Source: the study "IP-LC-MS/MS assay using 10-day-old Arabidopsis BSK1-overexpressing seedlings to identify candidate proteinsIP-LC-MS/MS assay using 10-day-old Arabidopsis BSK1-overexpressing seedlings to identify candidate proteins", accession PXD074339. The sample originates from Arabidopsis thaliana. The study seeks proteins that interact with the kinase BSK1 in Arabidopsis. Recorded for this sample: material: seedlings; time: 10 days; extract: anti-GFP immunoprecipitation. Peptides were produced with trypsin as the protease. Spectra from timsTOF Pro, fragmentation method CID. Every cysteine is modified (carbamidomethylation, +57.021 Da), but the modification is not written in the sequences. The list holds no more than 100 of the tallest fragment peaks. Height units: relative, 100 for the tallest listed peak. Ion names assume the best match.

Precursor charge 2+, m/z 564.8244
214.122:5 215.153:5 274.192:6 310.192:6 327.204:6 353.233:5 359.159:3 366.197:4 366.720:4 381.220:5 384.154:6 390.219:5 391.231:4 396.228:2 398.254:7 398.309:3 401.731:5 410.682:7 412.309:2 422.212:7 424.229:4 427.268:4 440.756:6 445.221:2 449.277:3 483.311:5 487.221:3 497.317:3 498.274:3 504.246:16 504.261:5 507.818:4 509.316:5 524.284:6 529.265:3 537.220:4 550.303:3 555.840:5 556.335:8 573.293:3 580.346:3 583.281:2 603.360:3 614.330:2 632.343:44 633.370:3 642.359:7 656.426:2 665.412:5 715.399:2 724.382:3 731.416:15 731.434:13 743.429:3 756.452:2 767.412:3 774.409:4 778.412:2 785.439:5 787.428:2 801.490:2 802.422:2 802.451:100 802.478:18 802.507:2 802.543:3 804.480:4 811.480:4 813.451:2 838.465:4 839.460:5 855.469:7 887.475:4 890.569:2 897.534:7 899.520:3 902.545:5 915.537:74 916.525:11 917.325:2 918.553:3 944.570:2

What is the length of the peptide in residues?
The peptide is 10 residues long.

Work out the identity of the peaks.
274.192 y2 +VR
504.246 y4 +DD
632.343 y5 +K
731.416 y6 +V
802.451 y7 +A
401.731 y7++
915.537 y8 +I
214.122 b2 +NV
327.204 b3 +I
497.317 b5 +AV
855.469 b8 +KDD
487.221 y4-NH3
614.330 y5-H2O
785.439 y7-NH3
897.534 y8-H2O
381.220 b4-NH3
359.159 int KDD

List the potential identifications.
{"NVIAVKDDVR": "99%"}